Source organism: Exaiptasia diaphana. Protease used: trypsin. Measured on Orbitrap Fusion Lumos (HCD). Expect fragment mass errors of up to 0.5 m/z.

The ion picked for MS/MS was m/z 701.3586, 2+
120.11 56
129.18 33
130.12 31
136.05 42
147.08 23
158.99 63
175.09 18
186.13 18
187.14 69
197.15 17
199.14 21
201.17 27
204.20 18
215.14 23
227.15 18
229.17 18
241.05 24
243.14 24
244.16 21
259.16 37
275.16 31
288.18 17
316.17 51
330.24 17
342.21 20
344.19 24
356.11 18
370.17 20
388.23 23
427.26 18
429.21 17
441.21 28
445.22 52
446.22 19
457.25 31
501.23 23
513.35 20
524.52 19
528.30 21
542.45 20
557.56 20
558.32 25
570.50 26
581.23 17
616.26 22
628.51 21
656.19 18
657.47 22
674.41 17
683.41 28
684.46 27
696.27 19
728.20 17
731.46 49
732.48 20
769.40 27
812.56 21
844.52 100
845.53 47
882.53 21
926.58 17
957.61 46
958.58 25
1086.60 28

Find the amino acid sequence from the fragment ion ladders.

The precursor m/z of 701.3586 at charge 2+ translates to a neutral mass of 1400.703 Da.

The y-ion series, read from the C-terminus, with a start of 19.018 (water plus a proton):
y1 147.08: +128.06 = K/Q
y2 204.20: +57.12 = G
y3 275.16: +70.96 = A
y4 388.23: +113.07 = L/I
y(n) 731.46: +343.23 = a gap that this step does not resolve
y(n) 844.52: +113.06 = L/I
y(n) 957.61: +113.09 = L/I
y(n) 1086.60: +128.99 = E
Whole peptide (MH+) minus the last y ion: 315.11 = tentatively E + W, order unknown

Stepping through the b ions from the N-terminus, beginning from a proton (1.007):
b(n) 187.14: +186.13 = tentatively W, or A + D, or E + G, or S + V, order unknown
b(n) 316.17: +129.03 = E
b(n) 445.22: +129.05 = E
b(n) 558.32: +113.10 = L/I

That gives [186.13]EELL[343.23]LAG(K/Q); these steps do not settle the rest. Mass does not tell L from I, so L stands for either.

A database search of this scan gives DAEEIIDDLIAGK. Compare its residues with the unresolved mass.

The gap of 186.13 is DA, calculated 186.064.
The gap of 343.23 is DDL, calculated 343.138.
Peptide mass: 1400.703 Da (calculated).

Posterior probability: 0.99
Fragment assignments: [(129.18, "y(1)-H2O"), (147.08, "y(1)"), (158.99, "a(2)"), (186.13, "y(2)-H2O"), (187.14, "b(2)"), (204.20, "y(2)"), (275.16, "y(3)"), (288.18, "a(3)"), (316.17, "b(3)"), (388.23, "y(4)"), (427.26, "b(4)-H2O"), (445.22, "b(4)"), (446.22, "b(4) isotope"), (558.32, "b(5)"), (731.46, "y(7)"), (732.48, "y(7) isotope"), (844.52, "y(8)"), (845.53, "y(8) isotope"), (957.61, "y(9)"), (958.58, "y(9) isotope"), (1086.60, "y(10)")]